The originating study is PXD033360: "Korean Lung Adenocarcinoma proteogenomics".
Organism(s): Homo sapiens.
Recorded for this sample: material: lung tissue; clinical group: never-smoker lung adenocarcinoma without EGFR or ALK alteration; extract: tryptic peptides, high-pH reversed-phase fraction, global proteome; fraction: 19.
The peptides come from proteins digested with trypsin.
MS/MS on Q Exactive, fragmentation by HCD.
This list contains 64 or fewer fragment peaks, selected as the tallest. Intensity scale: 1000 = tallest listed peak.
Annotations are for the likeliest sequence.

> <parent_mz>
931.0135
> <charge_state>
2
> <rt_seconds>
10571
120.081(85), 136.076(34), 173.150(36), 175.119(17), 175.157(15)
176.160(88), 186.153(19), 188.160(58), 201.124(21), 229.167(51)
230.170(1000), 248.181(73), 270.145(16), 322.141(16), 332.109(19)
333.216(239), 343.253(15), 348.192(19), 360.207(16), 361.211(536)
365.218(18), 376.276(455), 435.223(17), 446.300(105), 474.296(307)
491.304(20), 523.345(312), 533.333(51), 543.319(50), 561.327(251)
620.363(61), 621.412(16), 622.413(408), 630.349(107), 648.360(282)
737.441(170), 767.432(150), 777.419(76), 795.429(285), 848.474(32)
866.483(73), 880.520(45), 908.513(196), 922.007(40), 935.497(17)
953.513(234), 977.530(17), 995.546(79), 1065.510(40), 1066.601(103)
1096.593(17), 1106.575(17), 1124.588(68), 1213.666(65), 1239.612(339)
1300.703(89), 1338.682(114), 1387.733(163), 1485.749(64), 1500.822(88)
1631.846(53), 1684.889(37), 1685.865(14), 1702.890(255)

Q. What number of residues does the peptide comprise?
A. Its length is 12 residues.

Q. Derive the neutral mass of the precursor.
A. Applying (m/z − 1.00728) × 2 yields 1860.012 Da.

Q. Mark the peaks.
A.
imm. F 120.081
int(LS) 201.124
intact tag 230.170
int(SSF) 322.141
int(SED) 332.109
a1 333.216
int(SFL) 348.192
b1 361.211
y1 376.276
int(LSSF) 435.223
a2 446.300
b2 474.296
y2 523.345
a3 533.333
b3-H2O 543.319
b3 561.327
a4 620.363
y3 622.413
b4-H2O 630.349
b4 648.360
y4 737.441
a5 767.432
b5-H2O 777.419
b5 795.429
y5-H2O 848.474
y5 866.483
a6 880.520
b6 908.513
prec-H2O^2+ 922.007
y6-H2O 935.497
y6 953.513
b7-H2O 977.530
b7 995.546
y7 1066.601
a8 1096.593
b8-H2O 1106.575
b8 1124.588
y8 1213.666
b9 1239.612
y9 1300.703
b10 1338.682
y10 1387.733
b11 1485.749
y11 1500.822

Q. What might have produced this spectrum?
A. (+229.16)-MLSSFLSEDVFK(+229.16)
Confidence: 0.99
Also possible: n/a

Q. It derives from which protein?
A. Aminopeptidase N (ANPEP, P15144), residues 486 to 497.